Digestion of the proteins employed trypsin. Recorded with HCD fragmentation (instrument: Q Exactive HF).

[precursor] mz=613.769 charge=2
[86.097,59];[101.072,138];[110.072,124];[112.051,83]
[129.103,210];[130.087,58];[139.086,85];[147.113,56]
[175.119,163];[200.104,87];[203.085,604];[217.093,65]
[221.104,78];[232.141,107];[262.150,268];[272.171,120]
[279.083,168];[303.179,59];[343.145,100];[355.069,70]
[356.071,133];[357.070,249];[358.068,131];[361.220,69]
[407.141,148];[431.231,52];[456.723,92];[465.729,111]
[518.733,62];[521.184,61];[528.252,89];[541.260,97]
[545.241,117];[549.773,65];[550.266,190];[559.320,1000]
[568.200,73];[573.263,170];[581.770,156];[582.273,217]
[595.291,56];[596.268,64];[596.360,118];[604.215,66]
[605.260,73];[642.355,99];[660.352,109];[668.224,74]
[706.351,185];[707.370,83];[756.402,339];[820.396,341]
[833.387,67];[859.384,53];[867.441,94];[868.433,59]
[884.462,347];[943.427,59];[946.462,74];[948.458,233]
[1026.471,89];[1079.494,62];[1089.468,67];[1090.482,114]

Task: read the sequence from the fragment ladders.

The precursor ion at m/z 613.769 carries charge 2+, so its neutral mass is 1225.523 Da.

y series, read from the C-terminus, starting from water plus a proton (19.018):
y1 175.119: +156.101 = R
y2 262.150: +87.031 = S
y3 361.220: +99.070 = V
y5 559.320: +198.100 = a gap that may be P + T (this step gives no order)
y6 706.351: +147.031 = M(+15.99)
y7 820.396: +114.045 = N
y8 948.458: +128.062 = Q
y9 1079.494: +131.036 = M
Remainder from the last y ion to MH+: 147.04 = M(+15.99)

b series, read from the N-terminus, beginning at a proton (1.007):
b2 279.083: +278.076 = a gap that may be D + Y, or M + M(+15.99) (this step gives no order)
b3 407.141: +128.058 = Q
b4 521.184: +114.043 = N
b5 668.224: +147.040 = M(+15.99)

The steps fix M[Oxidation]MQNM[Oxidation][198.100]VSR, where a mass stands for residues that they leave open.

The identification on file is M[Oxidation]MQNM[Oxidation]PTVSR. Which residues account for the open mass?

198.100 Da is PT, whose residues add up to 198.100.
The whole peptide comes to 1225.525 Da, against 1225.523 measured.

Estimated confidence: fairly high
Close rivals: MM[Oxidation]QNM[Oxidation]PTVSR - very low
Ion assignments (best match):
Q immonium	101.072
y1	175.119
y2	262.150
b2	279.083
b3-CH4SO	343.145
y3	361.220
b3	407.141
y8-H2O^2+	465.729
b4	521.184
y5	559.320
p-CH4SO^2+	581.770
p-CH4SO^2+ isotope	582.273
p-NH3^2+	605.260
y6-CH4SO	642.355
b5	668.224
y6	706.351
y7-CH4SO	756.402
y7	820.396
y8-CH4SO	884.462
y8	948.458
y9	1079.494